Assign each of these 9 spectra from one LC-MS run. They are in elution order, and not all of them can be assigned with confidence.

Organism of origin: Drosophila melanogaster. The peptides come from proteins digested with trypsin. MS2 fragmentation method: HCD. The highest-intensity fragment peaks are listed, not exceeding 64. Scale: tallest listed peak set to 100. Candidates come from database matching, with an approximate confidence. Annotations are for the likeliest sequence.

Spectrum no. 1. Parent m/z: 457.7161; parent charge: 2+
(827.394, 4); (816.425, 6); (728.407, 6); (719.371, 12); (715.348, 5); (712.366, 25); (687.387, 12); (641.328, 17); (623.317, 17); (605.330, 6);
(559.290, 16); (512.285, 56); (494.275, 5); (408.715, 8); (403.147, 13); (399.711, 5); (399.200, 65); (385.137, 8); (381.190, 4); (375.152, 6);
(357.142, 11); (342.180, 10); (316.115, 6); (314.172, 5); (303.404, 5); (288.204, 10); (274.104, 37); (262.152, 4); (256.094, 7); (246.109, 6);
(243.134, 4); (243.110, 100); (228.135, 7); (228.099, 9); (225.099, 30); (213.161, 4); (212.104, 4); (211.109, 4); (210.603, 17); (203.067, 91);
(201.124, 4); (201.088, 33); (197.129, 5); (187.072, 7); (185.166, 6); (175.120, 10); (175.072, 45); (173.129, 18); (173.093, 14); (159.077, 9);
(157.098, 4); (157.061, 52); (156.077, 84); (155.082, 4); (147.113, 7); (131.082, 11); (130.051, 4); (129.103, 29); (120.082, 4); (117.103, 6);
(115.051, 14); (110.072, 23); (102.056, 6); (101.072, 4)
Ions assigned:
ion	m/z
y1	156.08
y2	243.11
y3	342.18
y4	399.20
y5	512.29
y6	641.33
y7	712.37
y8	827.39
b2	203.07
b3	274.10
b4	403.15
y2-H2O	225.10
y4-H2O	381.19
y5-H2O	494.28
y6-H2O	623.32
b3-H2O	256.09
b4-H2O	385.14
a2	175.07
a3	246.11
a4	375.15
internal GV-CO	129.10
internal GV	157.10
internal DA-CO	159.08
internal AE-CO	173.09
internal DA	187.07
internal AE	201.09
internal EL	243.13
internal AEL	314.17
internal DAE	316.12
imm(E)	102.06
imm(H)	110.07
ID: SDAELGVSH (confident)
PTMs: none; Molecular formula: C37H59N11O16; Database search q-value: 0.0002; Peptide ends: one end was not made by the enzyme

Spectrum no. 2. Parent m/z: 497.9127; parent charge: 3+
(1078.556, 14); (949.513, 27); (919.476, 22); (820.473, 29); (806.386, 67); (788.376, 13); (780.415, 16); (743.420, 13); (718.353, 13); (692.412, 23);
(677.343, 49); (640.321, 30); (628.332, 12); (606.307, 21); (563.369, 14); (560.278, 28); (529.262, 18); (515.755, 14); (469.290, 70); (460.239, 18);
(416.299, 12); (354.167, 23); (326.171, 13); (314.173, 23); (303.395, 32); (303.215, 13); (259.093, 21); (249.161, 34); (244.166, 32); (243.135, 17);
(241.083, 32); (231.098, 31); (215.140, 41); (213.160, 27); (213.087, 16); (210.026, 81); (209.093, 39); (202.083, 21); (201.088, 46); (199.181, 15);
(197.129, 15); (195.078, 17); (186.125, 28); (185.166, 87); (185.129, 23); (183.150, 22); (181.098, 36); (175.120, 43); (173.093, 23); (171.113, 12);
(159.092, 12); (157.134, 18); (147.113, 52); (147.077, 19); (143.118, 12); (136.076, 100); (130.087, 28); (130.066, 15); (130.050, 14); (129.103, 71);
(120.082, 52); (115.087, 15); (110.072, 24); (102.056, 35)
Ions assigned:
ion	m/z
y1	147.11
y5	606.31
y6	677.34
y7	806.39
y8	919.48
y8++	460.24
y10++	560.28
b2	259.09
y1-H2O	129.10
y1-NH3	130.09
y7-H2O	788.38
y9-H2O++	515.76
b2-H2O	241.08
b3-H2O	354.17
a1	102.06
a2	231.10
internal EIA	314.17
ID: EEIAEIEAGRMDK picked at isotope +1 (confident)
PTMs: none; Molecular formula: C61H103N17O24S; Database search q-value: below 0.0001

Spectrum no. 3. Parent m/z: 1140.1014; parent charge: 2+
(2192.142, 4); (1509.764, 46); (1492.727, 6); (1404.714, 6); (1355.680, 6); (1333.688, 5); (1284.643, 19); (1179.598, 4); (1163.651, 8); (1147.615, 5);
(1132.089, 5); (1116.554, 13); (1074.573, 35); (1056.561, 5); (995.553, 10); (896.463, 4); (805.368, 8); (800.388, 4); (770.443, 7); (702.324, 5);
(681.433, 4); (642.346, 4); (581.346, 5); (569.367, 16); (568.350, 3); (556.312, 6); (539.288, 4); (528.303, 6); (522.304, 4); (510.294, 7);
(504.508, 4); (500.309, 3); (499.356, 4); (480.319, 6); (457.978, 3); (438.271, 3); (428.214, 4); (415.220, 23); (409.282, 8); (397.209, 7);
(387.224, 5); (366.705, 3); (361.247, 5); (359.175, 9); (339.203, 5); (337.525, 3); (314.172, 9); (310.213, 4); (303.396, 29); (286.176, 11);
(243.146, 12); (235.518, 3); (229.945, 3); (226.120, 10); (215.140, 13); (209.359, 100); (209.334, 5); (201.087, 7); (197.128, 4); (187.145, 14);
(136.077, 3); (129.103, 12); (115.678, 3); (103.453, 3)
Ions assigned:
ion	m/z
y8	805.37
y11	1116.55
y13	1284.64
y14	1355.68
y16	1509.76
b2	215.14
b3	286.18
b4	415.22
b5	528.30
b6	642.35
b7	770.44
b10	995.55
b12	1163.65
y16-NH3	1492.73
b2-H2O	197.13
b4-H2O	397.21
b5-H2O	510.29
a2	187.15
a4	387.22
a5	500.31
internal AE	201.09
internal PGA	226.12
internal NK	243.15
internal IAE	314.17
internal AELN	428.21
ID: TIAELNKPGAPAPTLKENAGEAS (probable)
PTMs: none; Molecular formula: C98H163N27O35; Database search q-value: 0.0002; Peptide ends: one end was not made by the enzyme

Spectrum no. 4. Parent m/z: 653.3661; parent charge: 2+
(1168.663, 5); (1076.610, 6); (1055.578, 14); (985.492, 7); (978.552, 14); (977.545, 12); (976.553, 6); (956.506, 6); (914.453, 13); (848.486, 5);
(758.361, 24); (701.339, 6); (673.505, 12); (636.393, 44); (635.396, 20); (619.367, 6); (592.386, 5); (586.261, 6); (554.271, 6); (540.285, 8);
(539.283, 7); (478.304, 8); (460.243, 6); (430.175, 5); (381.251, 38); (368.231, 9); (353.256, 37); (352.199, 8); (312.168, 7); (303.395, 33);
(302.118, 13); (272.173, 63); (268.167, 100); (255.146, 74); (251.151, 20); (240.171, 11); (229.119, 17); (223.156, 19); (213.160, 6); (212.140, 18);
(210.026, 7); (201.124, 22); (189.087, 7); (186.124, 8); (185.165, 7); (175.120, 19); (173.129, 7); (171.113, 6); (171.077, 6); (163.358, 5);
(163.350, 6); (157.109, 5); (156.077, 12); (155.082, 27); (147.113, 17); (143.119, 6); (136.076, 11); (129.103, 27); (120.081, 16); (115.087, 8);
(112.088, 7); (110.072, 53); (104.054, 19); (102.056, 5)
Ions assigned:
ion	m/z
y1	147.11
y4	460.24
y7	848.49
y8	977.55
y9	1076.61
b2	229.12
y1-H2O	129.10
a1	102.06
a2	201.12
imm(F)	120.08
y8 iso1	978.55
ID: EVVEFLKSPEK picked at isotope +1 (possible) or HLVDEPQNLIK (unlikely)
More than one sequence is compatible with the scan.

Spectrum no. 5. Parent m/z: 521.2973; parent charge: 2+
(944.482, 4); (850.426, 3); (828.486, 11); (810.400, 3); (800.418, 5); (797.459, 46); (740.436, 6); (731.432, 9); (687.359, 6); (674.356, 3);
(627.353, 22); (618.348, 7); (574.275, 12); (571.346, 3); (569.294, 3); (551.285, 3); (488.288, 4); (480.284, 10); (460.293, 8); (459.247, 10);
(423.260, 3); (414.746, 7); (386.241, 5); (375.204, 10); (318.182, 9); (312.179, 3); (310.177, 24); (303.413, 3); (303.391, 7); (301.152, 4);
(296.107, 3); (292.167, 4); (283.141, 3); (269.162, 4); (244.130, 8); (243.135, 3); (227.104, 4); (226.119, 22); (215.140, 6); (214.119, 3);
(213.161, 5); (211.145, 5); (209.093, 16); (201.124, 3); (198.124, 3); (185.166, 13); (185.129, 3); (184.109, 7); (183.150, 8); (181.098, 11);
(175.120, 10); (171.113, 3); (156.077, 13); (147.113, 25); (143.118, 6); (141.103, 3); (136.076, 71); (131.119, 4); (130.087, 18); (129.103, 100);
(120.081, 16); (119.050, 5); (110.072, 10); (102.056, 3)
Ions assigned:
ion	m/z
y1	147.11
y2	310.18
y3	423.26
y4	480.28
y5	627.35
y6	740.44
y7	797.46
b2	244.13
b3	301.15
y1-H2O	129.10
y1-NH3	130.09
y2-H2O	292.17
b2-H2O	226.12
b2-NH3	227.10
b3-H2O	283.14
internal GI-CO	143.12
internal GI	171.11
internal GIF	318.18
internal GIFG	375.20
imm(F)	120.08
imm(Y)	136.08
ID: DKGIFGLYK picked at isotope +1 (confident)
PTMs: none; Molecular formula: C50H77N11O13; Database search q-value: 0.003

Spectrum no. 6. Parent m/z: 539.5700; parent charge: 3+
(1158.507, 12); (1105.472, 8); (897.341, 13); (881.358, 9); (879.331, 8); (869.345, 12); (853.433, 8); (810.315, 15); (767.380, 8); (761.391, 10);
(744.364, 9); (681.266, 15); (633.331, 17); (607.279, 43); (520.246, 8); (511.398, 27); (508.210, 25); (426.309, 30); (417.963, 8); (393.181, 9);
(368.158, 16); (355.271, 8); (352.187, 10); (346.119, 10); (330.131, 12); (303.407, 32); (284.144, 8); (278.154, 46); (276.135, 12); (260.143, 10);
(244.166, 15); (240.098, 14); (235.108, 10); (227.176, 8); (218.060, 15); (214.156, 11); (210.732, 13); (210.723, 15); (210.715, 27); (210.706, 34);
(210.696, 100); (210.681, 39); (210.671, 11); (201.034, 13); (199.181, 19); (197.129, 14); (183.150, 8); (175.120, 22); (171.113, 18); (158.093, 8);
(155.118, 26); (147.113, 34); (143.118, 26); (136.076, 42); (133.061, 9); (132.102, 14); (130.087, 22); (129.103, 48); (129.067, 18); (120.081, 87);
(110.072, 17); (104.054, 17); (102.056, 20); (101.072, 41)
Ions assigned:
ion	m/z
y1	147.11
y2	278.15
y3	393.18
y4	508.21
y5	607.28
y10	1158.51
b2	218.06
b3	346.12
b7	810.32
b8	897.34
y1-H2O	129.10
y1-NH3	130.09
y2-H2O	260.14
b8-H2O	879.33
a8	869.35
internal VDD	330.13
imm(Q)	101.07
imm(E)	102.06
imm(M)	104.05
ID: GC[Carbamidomethyl]QIAEESLVDDMK with a sodium ion in place of a proton (+21.982 Da) (unlocalised) (probable)

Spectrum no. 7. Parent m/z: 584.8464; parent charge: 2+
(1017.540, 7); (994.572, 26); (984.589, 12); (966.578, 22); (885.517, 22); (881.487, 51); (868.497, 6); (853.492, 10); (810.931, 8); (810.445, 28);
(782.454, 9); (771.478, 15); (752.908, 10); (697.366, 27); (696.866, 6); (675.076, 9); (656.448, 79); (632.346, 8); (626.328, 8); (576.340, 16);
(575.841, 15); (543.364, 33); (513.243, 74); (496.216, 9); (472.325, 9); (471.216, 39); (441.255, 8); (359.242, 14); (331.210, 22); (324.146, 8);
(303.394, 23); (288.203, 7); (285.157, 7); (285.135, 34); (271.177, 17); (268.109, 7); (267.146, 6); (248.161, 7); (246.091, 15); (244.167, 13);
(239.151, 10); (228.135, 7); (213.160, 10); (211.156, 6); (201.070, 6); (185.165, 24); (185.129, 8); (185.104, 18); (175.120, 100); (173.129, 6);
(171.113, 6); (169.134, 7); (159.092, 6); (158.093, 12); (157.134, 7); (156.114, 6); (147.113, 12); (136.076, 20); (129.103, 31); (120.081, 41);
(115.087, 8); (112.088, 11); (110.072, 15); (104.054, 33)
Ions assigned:
ion	m/z
y1	175.12
y2	288.20
y3	359.24
y4	472.33
y5	543.36
y6	656.45
y7	771.48
y8	885.52
y9	984.59
b1	185.10
b4	513.24
b5	626.33
b6	697.37
b7	810.45
b8	881.49
b9	994.57
y1-NH3	158.09
y2-NH3	271.18
y8-NH3	868.50
y9-H2O	966.58
b2-NH3	267.15
b4-NH3	496.22
a7	782.45
a8	853.49
parent-H2O++	575.84
internal IA-CO	157.13
internal IA	185.13
imm(R-NH3)	112.09
parent-H2O++ iso1	576.34
ID: [Formyl]-RVNDIALAIR (probable)
PTMs: formylation on the N-terminus; Molecular formula: C50H89N17O15; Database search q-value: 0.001

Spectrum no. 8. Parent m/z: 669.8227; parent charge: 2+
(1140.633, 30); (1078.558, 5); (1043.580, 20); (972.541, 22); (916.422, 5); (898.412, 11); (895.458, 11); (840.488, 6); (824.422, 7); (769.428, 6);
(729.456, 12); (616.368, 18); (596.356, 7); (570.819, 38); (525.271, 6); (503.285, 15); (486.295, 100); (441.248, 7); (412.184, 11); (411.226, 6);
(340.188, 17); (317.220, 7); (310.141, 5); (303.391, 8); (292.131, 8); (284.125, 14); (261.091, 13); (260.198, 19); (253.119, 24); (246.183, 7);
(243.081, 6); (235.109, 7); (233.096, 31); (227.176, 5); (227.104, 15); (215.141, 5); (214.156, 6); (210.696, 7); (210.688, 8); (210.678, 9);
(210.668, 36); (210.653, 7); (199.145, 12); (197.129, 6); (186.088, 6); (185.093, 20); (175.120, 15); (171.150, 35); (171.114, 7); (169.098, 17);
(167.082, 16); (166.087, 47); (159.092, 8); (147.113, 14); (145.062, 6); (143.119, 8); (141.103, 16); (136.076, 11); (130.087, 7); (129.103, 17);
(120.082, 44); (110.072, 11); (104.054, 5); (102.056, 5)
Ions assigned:
ion	m/z
y1	166.09
y2	253.12
y3	310.14
y10	1078.56
b2	261.09
b8	916.42
y2-H2O	235.11
y3-H2O	292.13
b2-H2O	243.08
b8-H2O	898.41
a1	102.06
a2	233.10
imm(M)	104.05
imm(F)	120.08
ID: EMANDNKLLGSF (probable)
PTMs: none; Molecular formula: C57H91N15O20S; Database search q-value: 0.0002; Peptide ends: one end was not made by the enzyme

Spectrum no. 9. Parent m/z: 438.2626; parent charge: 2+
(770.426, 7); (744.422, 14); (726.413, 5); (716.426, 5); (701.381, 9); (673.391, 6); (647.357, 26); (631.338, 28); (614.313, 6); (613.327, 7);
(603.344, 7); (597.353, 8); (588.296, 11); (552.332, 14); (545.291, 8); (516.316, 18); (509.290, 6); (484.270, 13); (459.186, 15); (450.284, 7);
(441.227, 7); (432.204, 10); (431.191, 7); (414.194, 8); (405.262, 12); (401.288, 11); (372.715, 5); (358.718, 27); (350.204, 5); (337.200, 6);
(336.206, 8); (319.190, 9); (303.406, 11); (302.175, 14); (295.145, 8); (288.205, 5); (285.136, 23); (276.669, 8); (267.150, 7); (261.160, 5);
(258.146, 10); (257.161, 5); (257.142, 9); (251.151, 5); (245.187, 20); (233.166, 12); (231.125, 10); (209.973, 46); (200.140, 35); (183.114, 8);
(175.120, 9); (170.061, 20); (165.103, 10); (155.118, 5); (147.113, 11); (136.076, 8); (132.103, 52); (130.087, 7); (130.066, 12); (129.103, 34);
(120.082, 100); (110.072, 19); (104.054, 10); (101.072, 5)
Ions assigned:
ion	m/z
y1	132.10
y2	245.19
b2	200.14
b3	337.20
b4	484.27
b5	631.34
b6	744.42
b6++	372.72
b2-NH3	183.11
b3-H2O	319.19
b5-H2O	613.33
b5-NH3	614.31
b6-H2O	726.41
a5	603.34
a6	716.43
internal HFF	432.20
internal HFFL	545.29
imm(H)	110.07
imm(F)	120.08
ID: AKHFFLL (probable)
PTMs: none; Molecular formula: C45H66N10O8; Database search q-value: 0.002; Peptide ends: one end was not made by the enzyme